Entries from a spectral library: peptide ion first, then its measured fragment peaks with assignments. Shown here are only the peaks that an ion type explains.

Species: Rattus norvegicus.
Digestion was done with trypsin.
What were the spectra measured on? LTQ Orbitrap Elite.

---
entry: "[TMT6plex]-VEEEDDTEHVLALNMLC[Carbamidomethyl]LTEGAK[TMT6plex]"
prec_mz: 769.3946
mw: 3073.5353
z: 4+
mzs: [102.05,104.05,110.07,133.04,187.14,197.13,203.10,215.14,228.13,230.17,231.10,246.09,246.13,274.12,299.17,329.24,357.16,375.17,376.28,421.25,447.31,458.28,504.33,615.37,633.38,648.28,657.29,697.82,698.32,706.82,716.36,716.41,734.42,754.36,763.36,789.88,798.88,829.49,831.39,847.51,855.42,912.45,946.42,977.97,989.52,1007.54,1034.51,1047.46,1158.50,1176.51,1313.56,1412.63]
intensities: [8,17,26,26,3,5,6,4,3,25,8,2,9,7,3,3,14,4,57,2,23,2,100,6,35,3,63,2,2,53,2,2,40,3,47,2,74,4,5,13,24,64,7,20,4,8,4,4,2,23,5,3]
ion: ["imm E","imm M","imm H","imm C(cam)","internal-LT-CO","internal-LT-H2O","internal-TE-CO","internal-LT","internal-LN","intact tag","internal-TE","internal-NM","internal-LC[Carbamidomethyl]-CO","internal-LC[Carbamidomethyl]","internal-ALN","b1","internal-C[Carbamidomethyl]LT-H2O","internal-C[Carbamidomethyl]LT","y1","internal-HVLA","y2","b2","y3","y4-H2O","y4","b9-H2O^2+","b9^2+","b10-H2O^2+","b10-H2O^2+ isotope","b10^2+","b4","y5-H2O","y5","b11-H2O^2+","b11^2+","b12-H2O^2+","b12^2+","y6-H2O","b5","y6","b13^2+","b14^2+","b6","b15^2+","y7-H2O","y7","b16^2+","b7","b8-H2O","b8","b9","b10"]
Reliability: 99%

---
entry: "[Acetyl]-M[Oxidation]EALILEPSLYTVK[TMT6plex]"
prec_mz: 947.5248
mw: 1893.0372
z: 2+
mzs: [190.05,201.09,230.17,319.10,376.28,390.13,475.35,503.22,616.31,739.47]
intensities: [27,8,10,36,14,100,10,30,9,12]
ion: ["b1","internal-EA","intact tag","b2","y1","b3","y2","b4","b5","y4"]
Reliability: 99%

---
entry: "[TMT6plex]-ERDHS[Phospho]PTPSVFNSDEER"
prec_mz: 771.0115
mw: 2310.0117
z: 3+
mzs: [102.05,110.07,112.09,120.08,157.10,158.09,167.08,175.12,185.09,230.17,266.15,284.16,304.16,315.67,375.20,384.20,415.19,418.71,433.20,467.24,515.31,517.76,557.75,590.27,609.81,613.31,630.34,635.26,659.34,732.88,738.35,749.31,767.40,789.90,836.42,890.93,896.37,955.45,995.44,1034.52,1082.47,1161.52,1162.51,1179.53,1280.57,1359.62,1377.63,1446.65]
intensities: [4,13,5,5,5,5,5,33,8,17,5,6,27,35,10,10,4,100,29,10,5,15,8,6,11,7,19,7,8,4,81,15,5,4,13,11,26,5,11,4,16,4,6,53,4,5,33,5]
ion: ["imm E","imm H","imm R-NH3","imm F","internal-PS-CO","y1-NH3","internal-PS-H2O","y1","internal-PS","intact tag","internal-PSV-H2O","internal-PSV","y2","b3^2+","b4-H2O^2+","b4^2+","y3-H2O","b5-H3PO4^2+","y3","b6-H3PO4^2+","b2","b7-H3PO4^2+","b7-H2O^2+","y10^2+","b9-H3PO4^2+","b3-NH3","b3","y5","b10-H3PO4^2+","b11-H3PO4^2+","p-H3PO4^3+","y6","b4","b12-H3PO4^2+","b5-H3PO4","b14-H3PO4^2+","y7","b15-H3PO4^2+","y8","b7-H3PO4","y9","y10-H2O","y10-NH3","y10","y11","y12-H2O","y12","y13-H3PO4"]
Reliability: 99%

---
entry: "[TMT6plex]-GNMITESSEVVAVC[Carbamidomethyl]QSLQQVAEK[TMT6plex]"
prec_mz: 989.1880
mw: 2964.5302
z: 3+
mzs: [101.07,102.05,133.04,171.11,199.07,199.14,201.12,217.08,229.12,230.17,242.15,257.12,260.11,270.18,289.10,338.22,358.12,376.13,376.28,388.17,505.32,532.28,576.36,617.37,645.36,675.42,728.40,746.41,785.48,786.46,803.48,875.45,913.53,931.54,962.48,1131.66,1178.56,1277.63,1376.70,1419.74,1447.73,1546.80]
intensities: [13,30,11,8,13,7,8,10,9,55,9,9,9,8,27,5,21,18,88,7,41,15,100,8,64,50,9,35,8,17,31,50,13,41,31,26,92,66,50,28,35,29]
ion: ["imm Q","imm E","imm C(cam)","internal-VA","internal-ES-H2O","internal-VV","internal-SL","internal-ES","internal-EV","intact tag","internal-LQ","internal-QQ","internal-VC[Carbamidomethyl]","internal-VVA","internal-C[Carbamidomethyl]Q","y4^2+","internal-C[Carbamidomethyl]QS-H2O","internal-C[Carbamidomethyl]QS","y1","internal-VC[Carbamidomethyl]Q","y2","b3","y3","a4","b4","y4","b5-H2O","b5","y5-H2O","y5-NH3","y5","b6","y6-H2O","y6","b7","y8","b9","b10","b11","y10","b12","b13"]
Reliability: 99%

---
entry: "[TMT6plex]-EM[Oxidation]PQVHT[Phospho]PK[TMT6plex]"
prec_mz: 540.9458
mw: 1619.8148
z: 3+
mzs: [101.07,110.07,230.17,331.22,347.22,359.21,376.28,396.21,396.75,442.25,473.33,506.25,508.29,509.31,519.62,525.77,556.37,667.36,693.43,703.36,731.36,766.43,802.43,830.43]
intensities: [4,89,57,10,40,16,30,6,5,14,100,30,15,4,5,7,36,31,21,6,14,24,7,17]
ion: ["imm Q","imm H","intact tag","a1","y4-H3PO4^2+","b1","y1","y4^2+","y5-H3PO4^2+","b2-CH4SO","y2","b2","p-H3PO4^3+","y7-H3PO4^2+","p-CH4SO^3+","b7-H3PO4^2+","y3-H3PO4","b4-CH4SO","y4-H3PO4","a4","b4","b5-CH4SO","a5","b5"]
Reliability: 99%